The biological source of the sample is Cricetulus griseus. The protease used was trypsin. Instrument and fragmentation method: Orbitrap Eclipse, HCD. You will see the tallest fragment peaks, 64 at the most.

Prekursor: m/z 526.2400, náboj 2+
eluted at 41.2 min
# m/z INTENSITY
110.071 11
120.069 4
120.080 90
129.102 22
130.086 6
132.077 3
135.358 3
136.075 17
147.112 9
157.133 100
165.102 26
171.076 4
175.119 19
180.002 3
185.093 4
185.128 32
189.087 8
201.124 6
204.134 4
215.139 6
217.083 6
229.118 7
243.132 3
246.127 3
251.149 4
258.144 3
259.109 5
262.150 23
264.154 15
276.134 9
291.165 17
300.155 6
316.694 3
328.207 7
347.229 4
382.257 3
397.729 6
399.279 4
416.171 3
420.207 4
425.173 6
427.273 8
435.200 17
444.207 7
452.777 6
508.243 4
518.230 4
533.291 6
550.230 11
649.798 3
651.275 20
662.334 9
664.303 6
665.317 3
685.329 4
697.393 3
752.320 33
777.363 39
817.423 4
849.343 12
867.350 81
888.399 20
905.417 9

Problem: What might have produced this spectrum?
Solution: ALDTTDMER
Probability correct: 99%
Also possible: none in contention

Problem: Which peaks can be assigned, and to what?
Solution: 175.119 y1; 435.200 y3; 550.230 y4; 651.275 y5; 752.320 y6; 867.350 y7; 185.128 b2; 300.155 b3; 849.343 y7-H2O; 425.173 y7-H2O(2+); 157.133 a2; 189.087 internal-DT-CO; 201.124 internal-LD-CO; 217.083 internal-DT; 229.118 internal-LD
Likely also present: FQDELESGK, 2+, precursor 526.75. Ions: 147.112 y1; 204.134 y2; 276.134 b2; 291.165 y3; 420.207 y4; 533.291 y5; 662.334 y6; 777.363 y7; 905.417 y8